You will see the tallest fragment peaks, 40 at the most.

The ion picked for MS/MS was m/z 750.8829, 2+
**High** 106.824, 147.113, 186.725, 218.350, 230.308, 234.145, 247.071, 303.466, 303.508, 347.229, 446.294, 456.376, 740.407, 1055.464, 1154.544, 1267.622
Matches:
1. ETEPPRETDVLSK 90%
Formula: C63H105N17O25; Calculated monoisotopic mass: 1499.7468 Da; Precursor mass error: +3.0 ppm; Source protein: FK506-binding protein 59 (Fkbp59, Q9VL78); Protein positions: 402-414; Species: Drosophila melanogaster; Precursor neutral mass: 1499.751 Da
Fragment matches: 147.113 is y1, 234.145 is y2, 347.229 is y3, 446.294 is y4, 1055.464 is b9, 1154.544 is b10, 1267.622 is b11

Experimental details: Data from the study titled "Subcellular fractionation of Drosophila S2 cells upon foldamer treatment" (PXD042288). Material from Drosophila melanogaster was analysed. Experimental condition: material: cultured cells; medium: Schneider's Drosophila medium; time: 48 h. The protease used was trypsin. Precursors were fragmented using HCD; instrument: Q Exactive HF.